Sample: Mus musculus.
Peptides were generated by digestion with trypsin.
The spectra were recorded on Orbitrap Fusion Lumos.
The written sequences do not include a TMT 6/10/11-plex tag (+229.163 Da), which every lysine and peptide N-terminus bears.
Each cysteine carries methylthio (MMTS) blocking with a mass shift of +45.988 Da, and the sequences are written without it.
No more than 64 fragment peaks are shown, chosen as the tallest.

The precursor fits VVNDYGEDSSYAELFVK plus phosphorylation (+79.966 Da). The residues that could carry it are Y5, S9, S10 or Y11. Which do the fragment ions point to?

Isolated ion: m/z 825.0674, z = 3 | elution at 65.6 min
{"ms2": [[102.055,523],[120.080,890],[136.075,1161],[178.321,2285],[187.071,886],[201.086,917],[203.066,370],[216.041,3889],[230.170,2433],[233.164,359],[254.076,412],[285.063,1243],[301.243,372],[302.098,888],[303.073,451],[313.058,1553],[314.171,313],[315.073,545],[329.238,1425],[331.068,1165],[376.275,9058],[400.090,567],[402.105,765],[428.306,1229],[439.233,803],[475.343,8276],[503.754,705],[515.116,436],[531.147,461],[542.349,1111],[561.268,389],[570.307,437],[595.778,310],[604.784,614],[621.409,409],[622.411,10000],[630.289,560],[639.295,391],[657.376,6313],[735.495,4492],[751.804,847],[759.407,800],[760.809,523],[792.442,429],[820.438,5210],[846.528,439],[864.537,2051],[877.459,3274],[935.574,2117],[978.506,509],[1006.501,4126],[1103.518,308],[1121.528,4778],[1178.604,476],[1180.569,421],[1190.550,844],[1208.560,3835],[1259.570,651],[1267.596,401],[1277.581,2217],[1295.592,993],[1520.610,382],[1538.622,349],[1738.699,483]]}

The residue carrying it is Y11: VVNDYGEDSSY(+79.97)AELFVK. Looking at y7 at 1178.604 and b10 at 1295.592, the match is with Y11, not with S10. Compatible with y7 at 1178.604, b9 at 1208.560 and b10 at 1295.592: Y11. Not compatible: S9. b5 at 820.438, b7 at 1006.501 and b8 at 1121.528 can be explained by Y11 but not by Y5.

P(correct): 0.98
Fragment matches:
622.411 y3
376.275 y1
475.343 y2
657.376 b4
820.438 b5
1121.528 b8
735.495 y4
1006.501 b7
216.041 imm. Y(ph)
1208.560 b9
877.459 b6
230.170 tag ion
1277.581 b10-H2O
935.574 y6
864.537 y5
313.058 int. SY(+79.97)-H2O
329.238 b1
428.306 b2
331.068 int. SY(+79.97)
136.075 imm. Y
542.349 b3
1295.592 b10
201.086 int. AE
120.080 imm. F
302.098 int. GED
187.071 int. GE
1190.550 b9-H2O
402.105 int. SY(+79.97)A
315.073 int. Y(+79.97)A
102.055 imm. E
978.506 a7
1738.699 b13
1178.604 y7
531.147 int. SY(+79.97)AE
303.073 int. SY(+79.97)-CO
846.528 y5-H2O
792.442 a5
1180.569 a9
1267.596 a10
1520.610 b11-H2O
301.243 a1
203.066 int. DS
1538.622 b11
314.171 int. AEL
1103.518 b8-H2O